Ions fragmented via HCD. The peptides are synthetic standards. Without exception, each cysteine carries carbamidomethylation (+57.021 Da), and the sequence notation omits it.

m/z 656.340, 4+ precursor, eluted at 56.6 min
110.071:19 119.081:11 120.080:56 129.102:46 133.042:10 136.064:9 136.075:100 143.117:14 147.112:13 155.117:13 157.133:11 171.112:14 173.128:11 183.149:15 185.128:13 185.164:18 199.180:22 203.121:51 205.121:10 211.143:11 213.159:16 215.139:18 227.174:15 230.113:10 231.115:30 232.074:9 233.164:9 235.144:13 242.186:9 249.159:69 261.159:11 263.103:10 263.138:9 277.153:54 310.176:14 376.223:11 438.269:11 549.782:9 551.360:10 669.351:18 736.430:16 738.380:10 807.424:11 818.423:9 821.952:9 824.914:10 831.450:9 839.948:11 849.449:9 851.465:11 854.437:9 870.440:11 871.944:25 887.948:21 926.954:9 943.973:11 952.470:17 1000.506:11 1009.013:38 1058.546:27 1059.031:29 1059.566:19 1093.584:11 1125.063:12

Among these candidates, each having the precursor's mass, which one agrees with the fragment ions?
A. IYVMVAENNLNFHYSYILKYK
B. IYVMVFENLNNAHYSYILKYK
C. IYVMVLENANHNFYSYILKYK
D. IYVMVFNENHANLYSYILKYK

(C)
Matching the b and y ions to the spectrum gives 9 for A, 8 for B, 11 for C and 8 for D.

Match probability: 99%
Interpreted peaks:
110.071	immonium H
120.080	immonium F
129.102	y1-H2O+
136.075	immonium Y
147.112	y1+
185.164	internal VL-CO
199.180	internal IL-CO
203.121	internal VM-CO
213.159	internal VL
227.174	internal IL
231.115	internal VM
235.144	internal YV-CO
242.186	internal LK
249.159	a2+
263.138	internal YV
277.153	b2+
310.176	y2+
376.223	b3+
438.269	y3+
551.360	y4+
738.380	y11++
887.948	y14++
952.470	y15++
1000.506	y16-NH3++
1009.013	y16++
1058.546	y17++